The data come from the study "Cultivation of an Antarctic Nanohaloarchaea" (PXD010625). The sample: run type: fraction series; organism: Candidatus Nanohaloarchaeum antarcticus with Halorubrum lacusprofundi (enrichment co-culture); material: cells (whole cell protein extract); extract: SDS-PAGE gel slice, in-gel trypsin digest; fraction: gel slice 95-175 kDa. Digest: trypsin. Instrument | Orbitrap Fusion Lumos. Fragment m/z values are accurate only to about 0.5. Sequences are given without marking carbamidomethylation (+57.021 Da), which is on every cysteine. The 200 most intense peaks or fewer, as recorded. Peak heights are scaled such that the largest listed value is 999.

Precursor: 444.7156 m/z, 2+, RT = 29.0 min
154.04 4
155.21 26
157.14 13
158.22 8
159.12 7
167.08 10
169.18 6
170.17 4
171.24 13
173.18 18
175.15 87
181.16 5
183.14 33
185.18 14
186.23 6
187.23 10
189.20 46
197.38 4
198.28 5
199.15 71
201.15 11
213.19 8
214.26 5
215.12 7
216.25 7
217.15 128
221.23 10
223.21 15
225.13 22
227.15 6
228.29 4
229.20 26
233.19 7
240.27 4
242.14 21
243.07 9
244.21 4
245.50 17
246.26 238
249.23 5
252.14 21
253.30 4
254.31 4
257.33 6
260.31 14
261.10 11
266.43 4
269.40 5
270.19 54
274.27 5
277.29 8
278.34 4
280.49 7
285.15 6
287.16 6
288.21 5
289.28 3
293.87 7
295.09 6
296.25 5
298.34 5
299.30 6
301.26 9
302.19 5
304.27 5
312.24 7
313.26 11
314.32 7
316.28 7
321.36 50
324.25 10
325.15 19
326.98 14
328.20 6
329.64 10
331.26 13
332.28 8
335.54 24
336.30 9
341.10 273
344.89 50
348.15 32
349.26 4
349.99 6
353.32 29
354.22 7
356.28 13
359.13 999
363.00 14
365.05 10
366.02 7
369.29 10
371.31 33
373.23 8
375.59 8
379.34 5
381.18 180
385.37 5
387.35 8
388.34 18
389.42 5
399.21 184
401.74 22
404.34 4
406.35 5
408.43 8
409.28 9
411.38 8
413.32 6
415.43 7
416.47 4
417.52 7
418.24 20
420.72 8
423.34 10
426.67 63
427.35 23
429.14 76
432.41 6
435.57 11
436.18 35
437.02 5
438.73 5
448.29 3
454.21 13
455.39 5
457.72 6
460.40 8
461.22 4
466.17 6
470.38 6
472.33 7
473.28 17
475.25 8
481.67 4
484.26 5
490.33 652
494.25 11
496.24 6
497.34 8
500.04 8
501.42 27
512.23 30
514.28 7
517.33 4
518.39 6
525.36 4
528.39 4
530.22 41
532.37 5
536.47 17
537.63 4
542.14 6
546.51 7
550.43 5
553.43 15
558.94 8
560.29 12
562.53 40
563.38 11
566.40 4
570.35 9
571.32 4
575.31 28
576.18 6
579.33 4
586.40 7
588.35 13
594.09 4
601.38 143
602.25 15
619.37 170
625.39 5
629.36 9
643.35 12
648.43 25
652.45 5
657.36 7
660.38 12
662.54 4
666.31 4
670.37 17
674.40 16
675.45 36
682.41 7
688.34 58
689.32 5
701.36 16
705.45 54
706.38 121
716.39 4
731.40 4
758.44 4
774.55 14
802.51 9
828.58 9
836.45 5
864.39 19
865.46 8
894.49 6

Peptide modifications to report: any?
Yes. Modification entry: cyclisation to pyroglutamate on the N-terminus.

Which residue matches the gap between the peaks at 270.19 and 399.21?
They sit 129.02 apart, and that matches glutamate (E) (residue mass 129.04).

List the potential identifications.
[Gln->pyro-Glu]-QASEMLAR (firm)

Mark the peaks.
155.21 (a(2)), 175.15 (y(1)), 183.14 (b(2)), 229.20 (y(2)-17), 242.14 (a(3)), 246.26 (y(2)), 252.14 (b(3)-18), 270.19 (b(3)), 359.13 (y(3)), 381.18 (b(4)-18), 399.21 (b(4)), 490.33 (y(4)), 512.23 (b(5)-18), 530.22 (b(5)), 601.38 (y(5)-18), 602.25 (y(5)-18 13C), 619.37 (y(5)), 688.34 (y(6)-18), 689.32 (y(6)-18 13C), 706.38 (y(6))